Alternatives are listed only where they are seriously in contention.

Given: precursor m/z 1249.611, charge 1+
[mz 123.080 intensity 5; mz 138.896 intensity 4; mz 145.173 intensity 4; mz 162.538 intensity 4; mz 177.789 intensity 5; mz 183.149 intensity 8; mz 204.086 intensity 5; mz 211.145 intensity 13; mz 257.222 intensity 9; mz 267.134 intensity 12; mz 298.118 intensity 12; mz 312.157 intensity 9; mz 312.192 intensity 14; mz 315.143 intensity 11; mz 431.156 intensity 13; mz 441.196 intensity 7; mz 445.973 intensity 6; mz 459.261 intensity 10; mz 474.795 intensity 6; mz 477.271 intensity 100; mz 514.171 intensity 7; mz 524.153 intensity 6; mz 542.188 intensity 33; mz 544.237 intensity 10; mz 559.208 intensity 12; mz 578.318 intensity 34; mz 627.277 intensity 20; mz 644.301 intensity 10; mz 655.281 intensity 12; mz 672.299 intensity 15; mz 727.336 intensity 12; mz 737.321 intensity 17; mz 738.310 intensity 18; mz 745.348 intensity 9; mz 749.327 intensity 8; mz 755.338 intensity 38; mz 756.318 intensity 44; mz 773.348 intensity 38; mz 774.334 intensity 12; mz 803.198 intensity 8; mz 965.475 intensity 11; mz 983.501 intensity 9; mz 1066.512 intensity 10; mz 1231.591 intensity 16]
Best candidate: QWEDLTPLTF
How sure: near certain
Modifications: none
Formula: C59H84N12O18
Theoretical neutral mass: 1248.6027 Da
Bond coverage: 4 of 9
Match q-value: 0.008
Species: Homo sapiens
Neutral mass: 1248.604 Da
Residues the ladder does not order: Q1-W2, E3-L5, P7-L8, T9-F10
Annotation:
internal PL-CO: 183.15
internal PL: 211.15
y2: 267.13
internal LTP: 312.19
b2: 315.14
internal WED: 431.16
y4-H2O: 459.26
y4: 477.27
internal WEDL: 544.24
y5: 578.32
a5: 644.30
b5: 672.30
a6: 745.35
b6-H2O: 755.34
b6-NH3: 756.32
b6: 773.35
b8-H2O: 965.48
b9-H2O: 1066.51
parent-H2O: 1231.59

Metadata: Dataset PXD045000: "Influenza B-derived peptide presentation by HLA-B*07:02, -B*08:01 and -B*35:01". This sample is of Homo sapiens origin. Sample conditions: strain: C1R.B*07:02; material: B-lymphoblastoid cells; genotype: transfected with HLA-B*07:02; treatment: uninfected; extract: HLA class I peptides immunopurified with W6/32 antibody; fraction: pool 7. The peptides under study were measured in the absence of a protease digestion step. Note that the instrument was Q Exactive.